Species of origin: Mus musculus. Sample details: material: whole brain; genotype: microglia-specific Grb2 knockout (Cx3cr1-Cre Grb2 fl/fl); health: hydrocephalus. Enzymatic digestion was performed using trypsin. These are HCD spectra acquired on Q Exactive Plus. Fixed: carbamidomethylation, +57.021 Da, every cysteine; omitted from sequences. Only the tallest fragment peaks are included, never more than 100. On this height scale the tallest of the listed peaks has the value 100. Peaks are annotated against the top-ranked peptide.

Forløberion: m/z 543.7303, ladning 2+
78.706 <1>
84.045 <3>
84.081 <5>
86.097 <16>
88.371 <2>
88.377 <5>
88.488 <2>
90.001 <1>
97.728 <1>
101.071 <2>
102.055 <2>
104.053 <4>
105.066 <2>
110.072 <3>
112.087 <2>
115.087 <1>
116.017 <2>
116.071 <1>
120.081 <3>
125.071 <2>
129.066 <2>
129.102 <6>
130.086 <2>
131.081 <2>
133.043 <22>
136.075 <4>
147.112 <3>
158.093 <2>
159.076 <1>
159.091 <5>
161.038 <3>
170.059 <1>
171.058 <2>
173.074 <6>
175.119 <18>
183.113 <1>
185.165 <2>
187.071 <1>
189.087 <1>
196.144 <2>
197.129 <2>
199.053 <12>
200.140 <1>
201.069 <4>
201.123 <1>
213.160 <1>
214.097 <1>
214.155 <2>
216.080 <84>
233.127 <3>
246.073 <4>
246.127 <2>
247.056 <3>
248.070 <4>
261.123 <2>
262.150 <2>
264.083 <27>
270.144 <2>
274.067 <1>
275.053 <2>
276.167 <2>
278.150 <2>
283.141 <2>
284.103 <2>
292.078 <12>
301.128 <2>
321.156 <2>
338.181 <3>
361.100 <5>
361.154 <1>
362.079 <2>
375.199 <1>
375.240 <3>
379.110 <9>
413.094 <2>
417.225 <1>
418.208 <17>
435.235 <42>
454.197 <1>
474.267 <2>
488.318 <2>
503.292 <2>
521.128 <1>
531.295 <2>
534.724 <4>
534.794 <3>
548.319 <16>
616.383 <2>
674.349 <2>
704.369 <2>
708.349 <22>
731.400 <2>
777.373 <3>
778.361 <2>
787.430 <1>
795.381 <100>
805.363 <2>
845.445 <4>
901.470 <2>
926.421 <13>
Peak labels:
ion	m/z
y1	175.119
y2	338.181
y3	435.235
y4	548.319
y5	708.349
y6	795.381
y7	926.421
b2	292.078
b3	379.110
y1-NH3	158.093
y2-NH3	321.156
y3-H2O	417.225
y3-NH3	418.208
y4-NH3	531.295
y6-H2O	777.373
y6-NH3	778.361
b2-H2O	274.067
b3-H2O	361.100
b4-H2O	521.128
a1	133.043
a2	264.083
precursor-H2O++	534.724
internal PY-CO	233.127
internal SC	248.070
internal PY	261.123
internal SCL	361.154
imm L/I	86.097
imm M	104.053
imm R-NH3	112.087
imm Y	136.075
ID: CMSCLPYR
Confidence: 0.99
Modifications: only the fixed ones | Elemental formula: C44H71N13O13S3 | Intensity explained: 59% | Backbone bonds with an ion: 7 of 7 | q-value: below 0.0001 | Precursor neutral mass: 1085.446 Da | Order not fixed by the main ion series: none